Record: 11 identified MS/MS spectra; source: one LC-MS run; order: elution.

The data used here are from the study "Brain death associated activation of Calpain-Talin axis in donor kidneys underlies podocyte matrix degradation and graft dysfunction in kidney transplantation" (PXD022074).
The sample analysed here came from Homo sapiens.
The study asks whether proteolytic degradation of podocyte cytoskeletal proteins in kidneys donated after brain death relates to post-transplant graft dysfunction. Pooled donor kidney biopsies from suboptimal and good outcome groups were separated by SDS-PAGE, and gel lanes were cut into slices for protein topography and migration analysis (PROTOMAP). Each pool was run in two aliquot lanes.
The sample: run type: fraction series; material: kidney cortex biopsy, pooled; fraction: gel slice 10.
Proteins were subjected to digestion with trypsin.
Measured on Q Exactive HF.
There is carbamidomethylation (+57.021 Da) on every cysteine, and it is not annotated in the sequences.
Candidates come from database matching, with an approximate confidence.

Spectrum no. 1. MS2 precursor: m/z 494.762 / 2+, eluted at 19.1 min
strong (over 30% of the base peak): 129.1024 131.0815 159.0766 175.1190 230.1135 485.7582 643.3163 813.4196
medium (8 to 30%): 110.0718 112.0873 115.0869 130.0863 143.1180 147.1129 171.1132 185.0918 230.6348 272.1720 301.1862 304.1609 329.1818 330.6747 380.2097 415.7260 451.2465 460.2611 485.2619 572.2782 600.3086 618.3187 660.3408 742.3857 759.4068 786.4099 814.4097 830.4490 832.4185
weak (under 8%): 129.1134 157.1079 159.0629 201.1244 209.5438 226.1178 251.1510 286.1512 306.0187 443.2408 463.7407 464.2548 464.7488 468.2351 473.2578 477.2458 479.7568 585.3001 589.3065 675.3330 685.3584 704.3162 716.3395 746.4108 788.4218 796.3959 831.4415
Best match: SAAVAERER
Certainty: 99%
Modifications: none | Molecular formula: C39H69N15O15
Assignments: 175.1190 is y(1); 304.1609 is y(2); 460.2611 is y(3); 589.3065 is y(4); 660.3408 is y(5); 330.6747 is y(5) 2+; 759.4068 is y(6); 380.2097 is y(6) 2+; 830.4490 is y(7); 415.7260 is y(7) 2+; 451.2465 is y(8) 2+; 159.0766 is b(2); 230.1135 is b(3); 329.1818 is b(4); 685.3584 is b(7); 814.4097 is b(8); 157.1079 is y(1)-H2O; 286.1512 is y(2)-H2O; 443.2408 is y(3)-NH3; 572.2782 is y(4)-NH3; 643.3163 is y(5)-NH3; 742.3857 is y(6)-NH3; 813.4196 is y(7)-NH3; 796.3959 is b(8)-H2O; 131.0815 is a(2); 301.1862 is a(4); 786.4099 is a(8); 485.7582 is p-H2O 2+; 143.1180 is int(AV-CO); 171.1132 is int(AV); 112.0873 is immonium R-NH3; 129.1134 is immonium R

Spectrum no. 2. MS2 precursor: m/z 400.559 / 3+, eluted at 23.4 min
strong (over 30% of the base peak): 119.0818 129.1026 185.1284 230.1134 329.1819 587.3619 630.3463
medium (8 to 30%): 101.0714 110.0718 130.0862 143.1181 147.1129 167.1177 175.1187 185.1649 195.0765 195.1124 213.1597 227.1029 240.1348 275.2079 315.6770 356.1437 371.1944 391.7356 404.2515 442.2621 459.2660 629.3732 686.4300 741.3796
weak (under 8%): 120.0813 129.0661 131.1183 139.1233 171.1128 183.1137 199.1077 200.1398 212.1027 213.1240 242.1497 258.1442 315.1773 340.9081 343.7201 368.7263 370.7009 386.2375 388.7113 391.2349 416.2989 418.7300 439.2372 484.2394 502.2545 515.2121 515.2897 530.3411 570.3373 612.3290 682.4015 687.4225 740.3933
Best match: TQVLQPEEKK
Certainty: 99%
Modifications: none | Molecular formula: C52H90N14O18
Assignments: 147.1129 is y(1); 275.2079 is y(2); 404.2515 is y(3); 630.3463 is y(5); 315.6770 is y(5) 2+; 230.1134 is b(2); 329.1819 is b(3); 442.2621 is b(4); 129.1026 is y(1)-H2O; 130.0862 is y(1)-NH3; 386.2375 is y(3)-H2O; 258.1442 is y(4)-H2O 2+; 740.3933 is y(6)-H2O; 741.3796 is y(6)-NH3; 370.7009 is y(6)-H2O 2+; 371.1944 is y(6)-NH3 2+; 212.1027 is b(2)-H2O; 356.1437 is int(PEE); 484.2394 is int(PEEK); 101.0714 is immonium Q

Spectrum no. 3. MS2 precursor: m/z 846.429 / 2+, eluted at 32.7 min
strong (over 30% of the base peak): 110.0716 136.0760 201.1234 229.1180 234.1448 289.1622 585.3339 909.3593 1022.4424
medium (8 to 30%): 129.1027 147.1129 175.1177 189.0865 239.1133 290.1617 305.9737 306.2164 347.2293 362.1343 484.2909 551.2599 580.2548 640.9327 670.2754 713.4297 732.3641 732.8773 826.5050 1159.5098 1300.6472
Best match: VEYSEEELKTHISK
Certainty: 99%
Modifications: none | Molecular formula: C74H118N18O27
Assignments: 147.1129 is y(1); 234.1448 is y(2); 347.2293 is y(3); 484.2909 is y(4); 585.3339 is y(5); 713.4297 is y(6); 826.5050 is y(7); 732.3641 is y(12) 2+; 229.1180 is b(2); 129.1027 is y(1)-H2O; 201.1234 is a(2); 239.1133 is int(TH); 110.0716 is immonium H; 136.0760 is immonium Y

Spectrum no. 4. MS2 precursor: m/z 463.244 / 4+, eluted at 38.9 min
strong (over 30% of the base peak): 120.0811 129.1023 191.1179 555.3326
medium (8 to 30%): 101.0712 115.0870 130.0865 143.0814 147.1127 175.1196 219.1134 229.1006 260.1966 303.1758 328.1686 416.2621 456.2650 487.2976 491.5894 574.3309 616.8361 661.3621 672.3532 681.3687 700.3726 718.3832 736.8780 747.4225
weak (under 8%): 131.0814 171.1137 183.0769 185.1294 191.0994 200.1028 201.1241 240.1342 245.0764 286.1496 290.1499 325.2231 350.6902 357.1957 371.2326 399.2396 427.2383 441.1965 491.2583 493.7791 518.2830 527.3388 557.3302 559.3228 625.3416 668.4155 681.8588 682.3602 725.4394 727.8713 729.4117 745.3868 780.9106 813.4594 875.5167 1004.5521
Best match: AFAAQEDLEKTKEELK
Certainty: 99%
Modifications: none | Molecular formula: C81H132N20O29
Assignments: 147.1127 is y(1); 260.1966 is y(2); 518.2830 is y(4); 747.4225 is y(6); 875.5167 is y(7); 1004.5521 is y(8); 559.3228 is y(9) 2+; 616.8361 is y(10) 2+; 681.3687 is y(11) 2+; 745.3868 is y(12) 2+; 780.9106 is y(13) 2+; 219.1134 is b(2); 290.1499 is b(3); 129.1023 is y(1)-H2O; 130.0865 is y(1)-NH3; 371.2326 is y(3)-H2O; 729.4117 is y(6)-H2O; 493.7791 is y(8)-H2O 2+; 672.3532 is y(11)-H2O 2+; 736.8780 is y(12)-NH3 2+; 191.1179 is a(2); 115.0870 is int(AA-CO); 143.0814 is int(AA); 200.1028 is int(AQ); 245.0764 is int(ED); 101.0712 is immonium Q; 120.0811 is immonium F
Looks chimeric with: KPMVVLGSSALQR, charge 3, m/z 462.60; its peaks: 175.1196 is y(1); 303.1758 is y(2); 357.1957 is b(3); 416.2621 is y(3); 456.2650 is b(4); 487.2976 is y(4); 555.3326 is b(5); 574.3309 is y(5); 661.3621 is y(6); 668.4155 is b(6); 718.3832 is y(7); 725.4394 is b(7)

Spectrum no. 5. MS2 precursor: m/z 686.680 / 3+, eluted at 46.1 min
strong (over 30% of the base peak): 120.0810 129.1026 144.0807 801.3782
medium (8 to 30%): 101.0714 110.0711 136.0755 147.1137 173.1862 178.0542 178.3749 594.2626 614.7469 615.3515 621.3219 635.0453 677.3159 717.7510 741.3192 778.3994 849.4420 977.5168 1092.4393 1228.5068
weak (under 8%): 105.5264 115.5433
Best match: KVTQSAYAQIVQFGM[+15.9949]NEK
Certainty: 90%
Modifications: oxidation on M15 | Molecular formula: C90H144N24O29S
Assignments: 147.1137 is y(1); 594.2626 is y(5); 741.3192 is y(6); 801.3782 is y(14) 2+; 615.3515 is b(6); 778.3994 is b(7); 849.4420 is b(8); 977.5168 is b(9); 129.1026 is y(1)-H2O; 101.0714 is immonium Q; 120.0810 is immonium F; 136.0755 is immonium Y

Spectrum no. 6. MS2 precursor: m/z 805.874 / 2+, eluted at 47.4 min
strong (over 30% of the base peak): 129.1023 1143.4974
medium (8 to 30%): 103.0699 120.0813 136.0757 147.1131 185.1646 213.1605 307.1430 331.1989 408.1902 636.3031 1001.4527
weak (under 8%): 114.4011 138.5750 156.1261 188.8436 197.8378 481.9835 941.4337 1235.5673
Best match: [-17.0265]-QDIKSDGFSIETCK
Certainty: 90%
Modifications: cyclisation to pyroglutamate on the N-terminus | Molecular formula: C68H107N17O26S
Assignments: 147.1131 is y(1); 307.1430 is y(2); 408.1902 is y(3); 941.4337 is y(8); 1143.4974 is y(10); 636.3031 is y(11) 2+; 129.1023 is y(1)-H2O; 120.0813 is immonium F

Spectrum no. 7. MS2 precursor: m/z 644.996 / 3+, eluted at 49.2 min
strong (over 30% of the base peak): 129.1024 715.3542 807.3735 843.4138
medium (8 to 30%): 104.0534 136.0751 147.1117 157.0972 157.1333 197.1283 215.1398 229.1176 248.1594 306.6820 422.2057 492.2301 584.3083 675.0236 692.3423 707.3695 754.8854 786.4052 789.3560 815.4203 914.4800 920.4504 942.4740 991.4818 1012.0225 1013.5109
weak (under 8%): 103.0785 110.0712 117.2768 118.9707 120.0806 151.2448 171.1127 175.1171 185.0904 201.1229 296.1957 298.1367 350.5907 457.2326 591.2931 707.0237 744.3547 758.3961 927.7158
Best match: VRGDVGMAGVAIDTVEDTK
Certainty: 99%
Modifications: none | Molecular formula: C80H137N23O30S
Assignments: 147.1117 is y(1); 248.1594 is y(2); 492.2301 is y(4); 591.2931 is y(5); 692.3423 is y(6); 807.3735 is y(7); 920.4504 is y(8); 991.4818 is y(9); 584.3083 is b(6); 715.3542 is b(7); 786.4052 is b(8); 843.4138 is b(9); 422.2057 is b(9) 2+; 942.4740 is b(10); 1013.5109 is b(11); 129.1024 is y(1)-H2O; 789.3560 is y(7)-H2O; 744.3547 is y(15)-H2O 2+; 120.0806 is b(2)-NH3 2+; 758.3961 is a(8); 914.4800 is a(10); 157.0972 is int(VG); 171.1127 is int(VA); 201.1229 is int(TV); 229.1176 is int(ID); 104.0534 is immonium M

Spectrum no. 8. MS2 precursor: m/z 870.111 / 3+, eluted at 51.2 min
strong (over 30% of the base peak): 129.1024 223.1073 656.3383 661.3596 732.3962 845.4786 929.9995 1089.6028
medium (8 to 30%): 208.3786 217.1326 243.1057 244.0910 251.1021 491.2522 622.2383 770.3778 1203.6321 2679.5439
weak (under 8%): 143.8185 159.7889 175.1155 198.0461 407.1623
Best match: SYENQKPPFDAKNPFLAAVTTNR
Certainty: 90%
Modifications: none | Molecular formula: C117H178N32O36
Assignments: 175.1155 is y(1); 491.2522 is y(4); 661.3596 is y(6); 732.3962 is y(7); 845.4786 is y(8); 1089.6028 is y(10); 1203.6321 is y(11); 929.9995 is y(17) 2+; 251.1021 is b(2); 622.2383 is b(5); 223.1073 is a(2); 243.1057 is int(NQ); 244.0910 is int(EN); 656.3383 is int(PPFDAK)

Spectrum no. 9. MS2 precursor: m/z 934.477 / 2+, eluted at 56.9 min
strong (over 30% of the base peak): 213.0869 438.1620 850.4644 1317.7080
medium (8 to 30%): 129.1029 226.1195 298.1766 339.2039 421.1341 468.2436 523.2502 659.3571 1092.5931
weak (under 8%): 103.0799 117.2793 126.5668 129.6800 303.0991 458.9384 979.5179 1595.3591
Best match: [-17.0265]-QNPDIPQLEPSDYLKK
Certainty: 90%
Modifications: cyclisation to pyroglutamate on the N-terminus | Molecular formula: C84H130N20O28
Assignments: 850.4644 is y(7); 979.5179 is y(8); 1092.5931 is y(9); 1317.7080 is y(11); 659.3571 is y(11) 2+; 438.1620 is b(4); 129.1029 is y(1)-H2O; 421.1341 is b(4)-NH3; 213.0869 is int(PD); 226.1195 is int(PQ); 339.2039 is int(IPQ); 468.2436 is int(PQLE)

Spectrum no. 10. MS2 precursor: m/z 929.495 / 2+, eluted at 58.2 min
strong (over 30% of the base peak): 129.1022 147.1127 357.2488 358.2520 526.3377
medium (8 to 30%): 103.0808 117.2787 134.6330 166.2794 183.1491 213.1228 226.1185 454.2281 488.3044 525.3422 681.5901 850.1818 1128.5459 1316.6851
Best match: KDINATEEQVLEEIVK
Certainty: 90%
Modifications: none | Molecular formula: C80H136N20O30
Assignments: 147.1127 is y(1); 488.3044 is y(4); 1316.6851 is y(11); 1128.5459 is b(10); 129.1022 is y(1)-H2O; 226.1185 is b(2)-H2O; 454.2281 is b(4)-NH3

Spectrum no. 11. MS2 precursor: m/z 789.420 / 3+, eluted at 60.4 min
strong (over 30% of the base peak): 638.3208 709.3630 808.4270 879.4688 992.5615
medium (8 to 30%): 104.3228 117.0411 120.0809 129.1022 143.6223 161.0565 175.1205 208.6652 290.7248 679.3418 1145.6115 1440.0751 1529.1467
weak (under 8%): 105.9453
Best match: QTEGFKNVSLGNVLAVAYATQR
Certainty: 90%
Modifications: none | Molecular formula: C104H168N30O33
Assignments: 175.1205 is y(1); 638.3208 is y(5); 709.3630 is y(6); 808.4270 is y(7); 879.4688 is y(8); 992.5615 is y(9); 679.3418 is b(13)-NH3 2+; 120.0809 is immonium F